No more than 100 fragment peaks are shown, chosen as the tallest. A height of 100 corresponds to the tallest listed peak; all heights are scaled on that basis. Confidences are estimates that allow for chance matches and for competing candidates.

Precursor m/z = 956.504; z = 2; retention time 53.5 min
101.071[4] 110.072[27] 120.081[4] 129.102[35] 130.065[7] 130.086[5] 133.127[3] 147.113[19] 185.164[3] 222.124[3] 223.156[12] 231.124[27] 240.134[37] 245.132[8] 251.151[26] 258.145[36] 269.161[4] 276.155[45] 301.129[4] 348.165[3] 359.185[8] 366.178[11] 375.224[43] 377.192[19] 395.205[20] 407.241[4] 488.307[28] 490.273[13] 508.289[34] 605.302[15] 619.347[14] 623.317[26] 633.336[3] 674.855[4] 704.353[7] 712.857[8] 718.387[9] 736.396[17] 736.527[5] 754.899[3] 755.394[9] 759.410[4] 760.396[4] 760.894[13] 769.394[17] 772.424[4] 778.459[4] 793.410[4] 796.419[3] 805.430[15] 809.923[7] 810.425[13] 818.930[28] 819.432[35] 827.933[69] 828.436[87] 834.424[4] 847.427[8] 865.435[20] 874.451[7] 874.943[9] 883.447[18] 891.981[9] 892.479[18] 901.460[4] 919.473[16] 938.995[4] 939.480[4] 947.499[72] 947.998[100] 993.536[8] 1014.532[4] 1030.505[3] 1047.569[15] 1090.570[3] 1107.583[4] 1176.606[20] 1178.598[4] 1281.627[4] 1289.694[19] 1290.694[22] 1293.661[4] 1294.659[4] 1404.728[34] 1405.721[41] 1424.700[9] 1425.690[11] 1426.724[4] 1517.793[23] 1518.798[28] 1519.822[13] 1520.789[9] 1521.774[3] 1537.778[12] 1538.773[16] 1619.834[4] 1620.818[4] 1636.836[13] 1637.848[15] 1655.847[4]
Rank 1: EKHLDLEKNWMLVEK
How sure: very strong
Modifications: none | Formula: C86H138N22O25S | Calculated mass: 1910.9924 Da | Protein match: Adenosine kinase (ADK, P55263) | Organism: Homo sapiens | Precursor neutral mass: 1910.993 Da | Order taken from the database: none
Marked peaks: y1+ +K 147.113 | y2+ +E 276.155 | y3+ +V 375.224 | y4+ +L 488.307 | y5+ +M 619.347 | y6+ +W 805.430 | y7+ +N 919.473 | y8+ +K 1047.569 | y9+ +E 1176.606 | y10+ +L 1289.694 | y11+ +D 1404.728 | y12+ +L 1517.793 | y12++ 759.410 | y13++ +H 827.933 | y14++ +K 891.981 | b2+ +EK 258.145 | b3+ +H 395.205 | b4+ +L 508.289 | b5+ +D 623.317 | b6+ +L 736.396 | b7+ +E 865.435 | b8+ +K 993.536 | b9+ +N 1107.583 | b10+ +W 1293.661 | b11+ +M 1424.700 | b11++ 712.857 | b12+ +L 1537.778 | b12++ 769.394 | b13+ +V 1636.836 | b13++ 818.930 | b14++ +E 883.447 | y1-H2O+ 129.102 | y1-NH3+ 130.086 | y7-H2O+ 901.460 | y13-NH3+ 1637.848 | y13-NH3++ 819.432 | b2-H2O+ 240.134 | b3-H2O+ 377.192 | b4-H2O+ 490.273 | b5-H2O+ 605.302 | b6-H2O+ 718.387 | b7-H2O+ 847.427 | b9-NH3+ 1090.570 | b12-H2O++ 760.396 | b12-NH3++ 760.894 | b13-NH3+ 1619.834 | b13-H2O++ 809.923 | b13-NH3++ 810.425 | b14-H2O++ 874.451 | b14-NH3++ 874.943 | precursor-H2O++ 947.499 | precursor-NH3++ 947.998 | internal-HL-CO 223.156 | internal-ML 245.132 | internal-HL 251.151 | internal-NW 301.129 | internal-HLD 366.178 | imm(H) 110.072 | y13++ isotope 828.436 | y14++ isotope 892.479 | y10+ isotope 1290.694 | b10+ isotope 1294.659 | y11+ isotope 1405.721 | y12+ isotope 1518.798 | b12+ isotope 1538.773

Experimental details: Material from Homo sapiens was analysed. Sample conditions: extract: whole proteome; method: triplex SILAC (light/medium/heavy), basic reversed-phase fractionation, Q Exactive; silac mix: light DMSO, medium lenalidomide 1 uM, heavy lenalidomide 10 uM; fraction: 07. Digestion of the proteins employed trypsin. Fragmentation mode: HCD.